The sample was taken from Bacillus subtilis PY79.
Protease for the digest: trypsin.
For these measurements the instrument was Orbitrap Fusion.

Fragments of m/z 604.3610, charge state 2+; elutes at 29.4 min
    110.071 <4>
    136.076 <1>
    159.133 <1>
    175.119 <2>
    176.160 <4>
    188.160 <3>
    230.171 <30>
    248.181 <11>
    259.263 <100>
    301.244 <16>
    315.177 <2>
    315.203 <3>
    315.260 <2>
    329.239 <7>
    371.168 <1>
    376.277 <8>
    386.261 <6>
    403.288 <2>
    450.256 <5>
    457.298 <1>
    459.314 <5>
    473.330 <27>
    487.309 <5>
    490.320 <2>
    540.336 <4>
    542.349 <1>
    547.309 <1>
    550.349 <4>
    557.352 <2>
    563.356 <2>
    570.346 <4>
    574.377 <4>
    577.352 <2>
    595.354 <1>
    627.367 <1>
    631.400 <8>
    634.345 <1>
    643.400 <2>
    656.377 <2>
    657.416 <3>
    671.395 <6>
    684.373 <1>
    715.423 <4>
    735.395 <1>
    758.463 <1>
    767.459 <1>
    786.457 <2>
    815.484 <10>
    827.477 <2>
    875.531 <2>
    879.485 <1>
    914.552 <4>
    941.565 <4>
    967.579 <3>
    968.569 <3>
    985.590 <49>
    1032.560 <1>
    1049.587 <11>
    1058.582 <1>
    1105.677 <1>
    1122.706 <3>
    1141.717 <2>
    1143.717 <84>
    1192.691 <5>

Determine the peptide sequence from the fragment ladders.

For the precursor at m/z 604.3610 in charge state 2+, the neutral mass is 1206.707 Da.

y ladder, starting at 19.018 for water plus a proton, read from the C-terminus:
y1 376.277: +357.259 = K(+229.16)
y2 473.330: +97.053 = P
y3 574.377: +101.047 = T
y ion 879.485: +305.108 = an open gap
Beyond the last y ion, up to the whole peptide (MH+): 328.23 = V with the terminal +229.16

b ladder, read from the N-terminal end, beginning with a proton (1.007):
b1 329.239: +328.232 = V with the terminal +229.16
b2 386.261: +57.022 = G
b3 487.309: +101.048 = T
b4 634.345: +147.036 = M(+15.99)
b5 735.395: +101.050 = T
Delta (MH+ - H2O - last b): 454.31 = a gap (could be K(+229.16) + P, in either order)

Match: [TMT6plex]-VGTM[Oxidation]TPK[TMT6plex], calculated mass 1206.705 Da.

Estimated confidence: 99%
Explained peaks:
- 230.171: whole tag
- 301.244: a1
- 329.239: b1
- 376.277: y1
- 386.261: b2
- 459.314: a3
- 473.330: y2
- 487.309: b3
- 557.352: y3-NH3
- 570.346: b4-CH4SO
- 574.377: y3
- 595.354: p-H2O++
- 634.345: b4
- 657.416: y4-CH4SO
- 671.395: b5-CH4SO
- 735.395: b5
- 758.463: y5-CH4SO
- 815.484: y6-CH4SO
- 879.485: y6